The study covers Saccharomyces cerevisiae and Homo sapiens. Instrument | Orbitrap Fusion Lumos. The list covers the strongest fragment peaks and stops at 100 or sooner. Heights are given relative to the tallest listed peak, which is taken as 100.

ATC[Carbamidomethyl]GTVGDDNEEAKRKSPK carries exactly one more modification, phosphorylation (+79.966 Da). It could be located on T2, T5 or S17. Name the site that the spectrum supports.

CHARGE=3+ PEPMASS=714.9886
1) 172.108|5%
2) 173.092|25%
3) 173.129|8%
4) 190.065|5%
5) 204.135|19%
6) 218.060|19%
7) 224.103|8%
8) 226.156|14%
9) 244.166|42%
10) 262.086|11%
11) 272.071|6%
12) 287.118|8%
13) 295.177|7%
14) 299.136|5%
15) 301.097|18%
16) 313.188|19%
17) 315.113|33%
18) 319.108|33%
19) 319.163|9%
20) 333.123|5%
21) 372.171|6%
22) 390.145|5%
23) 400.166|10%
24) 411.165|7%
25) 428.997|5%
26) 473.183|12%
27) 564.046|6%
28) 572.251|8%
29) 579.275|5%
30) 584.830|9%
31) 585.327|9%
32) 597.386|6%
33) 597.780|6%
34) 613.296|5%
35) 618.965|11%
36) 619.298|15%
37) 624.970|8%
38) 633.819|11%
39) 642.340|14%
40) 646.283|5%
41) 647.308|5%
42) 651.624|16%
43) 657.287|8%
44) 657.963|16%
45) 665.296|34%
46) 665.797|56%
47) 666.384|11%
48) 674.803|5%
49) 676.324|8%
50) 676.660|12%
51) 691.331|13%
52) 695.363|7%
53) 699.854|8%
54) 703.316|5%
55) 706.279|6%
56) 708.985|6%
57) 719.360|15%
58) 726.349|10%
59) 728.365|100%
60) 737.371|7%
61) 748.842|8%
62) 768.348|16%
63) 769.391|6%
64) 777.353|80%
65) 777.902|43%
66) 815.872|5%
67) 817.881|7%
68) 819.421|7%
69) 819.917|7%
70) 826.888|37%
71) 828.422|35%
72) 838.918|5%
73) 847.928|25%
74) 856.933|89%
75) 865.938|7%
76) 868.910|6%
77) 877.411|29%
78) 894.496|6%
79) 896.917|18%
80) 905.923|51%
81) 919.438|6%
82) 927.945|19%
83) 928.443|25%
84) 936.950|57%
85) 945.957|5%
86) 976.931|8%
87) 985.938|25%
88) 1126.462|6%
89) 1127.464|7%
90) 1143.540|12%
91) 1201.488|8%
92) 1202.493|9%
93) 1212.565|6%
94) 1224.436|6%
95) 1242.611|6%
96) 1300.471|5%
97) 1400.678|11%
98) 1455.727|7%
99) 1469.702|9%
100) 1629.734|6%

Result: site S17, ATC[Carbamidomethyl]GTVGDDNEEAKRKS[Phospho]PK. Judged by y11^2 at 691.331, y13^2 at 777.353 and y14^2 at 826.888, the fit is to S17 and not to T5. The signal assigned to y13^2 at 777.353, y14^2 at 826.888 and y16^2 at 905.923 is compatible with S17 and not with T2.

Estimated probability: 0.99
Assignments: 173.092 b2, 190.065 C[Carbamidomethyl]G-CO internal, 218.060 C[Carbamidomethyl]G internal, 226.156 y2-H2O, 244.166 y2, 262.086 TC[Carbamidomethyl] internal, 301.097 TC[Carbamidomethyl]G-H2O internal, 313.188 y3-H3PO4, 315.113 b3-H2O, 319.108 TC[Carbamidomethyl]G internal, 333.123 b3, 390.145 b4, 411.165 y3, 473.183 b5-H2O, 572.251 b6-H2O, 584.830 y10-H3PO4^2, 585.327 y10-H3PO4^2 isotope, 597.386 y5-H3PO4, 633.819 y10^2, 642.340 y11-H3PO4^2, 691.331 y11^2, 695.363 y5, 699.854 y12-H3PO4^2, 708.985 p-H2O^3, 728.365 y13-H3PO4^2, 748.842 y12^2, 768.348 y13-H2O^2, 777.353 y13^2, 777.902 y14-H3PO4^2, 817.881 y14-H2O^2, 826.888 y14^2, 828.422 y15-H3PO4^2, 856.933 y16-H3PO4^2, 877.411 y15^2, 894.496 y7, 896.917 y16-H2O^2, 905.923 y16^2, 936.950 y17-H3PO4^2, 976.931 y17-H2O^2, 985.938 y17^2, 1455.727 y13-H3PO4